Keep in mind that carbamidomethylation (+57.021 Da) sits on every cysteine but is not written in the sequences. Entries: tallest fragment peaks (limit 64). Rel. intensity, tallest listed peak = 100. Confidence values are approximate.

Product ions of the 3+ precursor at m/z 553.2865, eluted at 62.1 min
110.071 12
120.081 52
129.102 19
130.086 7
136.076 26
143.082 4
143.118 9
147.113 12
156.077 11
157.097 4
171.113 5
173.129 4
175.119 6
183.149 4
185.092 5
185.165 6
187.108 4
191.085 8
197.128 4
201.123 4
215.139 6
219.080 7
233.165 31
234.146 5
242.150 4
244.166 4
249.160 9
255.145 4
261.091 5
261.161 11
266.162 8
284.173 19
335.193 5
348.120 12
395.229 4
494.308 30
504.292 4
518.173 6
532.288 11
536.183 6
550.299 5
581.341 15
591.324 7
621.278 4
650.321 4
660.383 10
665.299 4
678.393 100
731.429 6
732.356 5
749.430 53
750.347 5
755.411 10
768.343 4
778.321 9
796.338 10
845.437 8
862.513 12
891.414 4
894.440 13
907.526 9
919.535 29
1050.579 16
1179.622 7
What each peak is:
ion	m/z
y(1)	147.113
y(2)	284.173
y(4)	494.308
y(5)	581.341
y(6)	678.393
y(7)	749.430
y(8)	862.513
y(9)	919.535
y(10)	1050.579
y(11)	1179.622
b(2)	261.161
b(7)	796.338
y(1)-H2O	129.102
y(1)-NH3	130.086
y(2)-H2O	266.162
y(6)-H2O	660.383
b(7)-H2O	778.321
b(8)-H2O	891.414
a(2)	233.165
a(7)	768.343
int. GI-CO	143.118
int. PS-CO	157.097
int. GI	171.113
int. PS	185.092
int. SM-CO	191.085
int. SM	219.080
int. GIA	242.150
int. ME	261.091
int. SME	348.120
int. PSPI	395.229
int. PSPIH	532.288
Imm-H	110.071
Imm-F	120.081
Candidate sequences: {"IFSMEMGIAPSPIHK": 0.99}
Modifications: none; Molecular formula: C75H120N18O20S2; Monoisotopic mass: 1656.8368 Da; Error: +0.5 ppm; Matched intensity: 73%; Bond coverage: 11 of 14; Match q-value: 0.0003

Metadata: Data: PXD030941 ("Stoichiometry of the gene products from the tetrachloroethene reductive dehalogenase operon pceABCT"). The peptides result from digestion with trypsin. The instrument was Orbitrap Exploris 480.